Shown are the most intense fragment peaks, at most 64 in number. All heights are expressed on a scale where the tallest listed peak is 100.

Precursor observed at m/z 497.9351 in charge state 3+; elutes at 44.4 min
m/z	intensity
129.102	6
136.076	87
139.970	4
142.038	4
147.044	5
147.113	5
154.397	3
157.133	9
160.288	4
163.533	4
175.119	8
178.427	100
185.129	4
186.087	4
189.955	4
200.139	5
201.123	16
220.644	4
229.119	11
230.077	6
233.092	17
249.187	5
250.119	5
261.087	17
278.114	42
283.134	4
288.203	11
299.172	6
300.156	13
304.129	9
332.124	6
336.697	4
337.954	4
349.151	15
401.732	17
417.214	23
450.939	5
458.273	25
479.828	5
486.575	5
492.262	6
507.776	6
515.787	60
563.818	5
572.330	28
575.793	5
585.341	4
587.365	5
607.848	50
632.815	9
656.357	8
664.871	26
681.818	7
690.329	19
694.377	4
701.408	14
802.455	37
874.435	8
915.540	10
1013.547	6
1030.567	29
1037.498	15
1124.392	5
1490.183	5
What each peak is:
mz,ion
175.119,y1
288.203,y2
587.365,y5
701.408,y6
802.455,y7
401.732,y7++
915.540,y8
458.273,y8++
1030.567,y9
515.787,y9++
572.330,y10++
607.848,y11++
664.871,y12++
278.114,b2
349.151,b3
200.139,y3-NH3++
1013.547,y9-NH3
563.818,y10-NH3++
656.357,y12-NH3++
261.087,b2-NH3
332.124,b3-NH3
250.119,a2
492.262,precursor-NH3+++
157.133,int(AL-CO)
185.129,int(AL)
186.087,int(NA)
201.123,int(LD-CO)
229.119,int(LD)
299.172,int(NAL)
300.156,int(ALD)
136.076,imm. Y
First choice: YNALDLTNNGKLR, 0.99
Molecular formula: C64H106N20O21
Precursor mass error: -0.4 ppm
Cleavages seen: 10 of 12
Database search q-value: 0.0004
Protein match: Apolipoprotein B-100 (APOB, P04114)
Precursor neutral mass: 1490.783 Da
Order not shown by the fragments: N9-K11

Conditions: Sample from Homo sapiens. Sample details: material: synovial fluid, immunoprecipitated; clinical group: rheumatoid arthritis. Digestion of the proteins employed trypsin. Fragmentation by HCD; spectra measured on Orbitrap Fusion Lumos.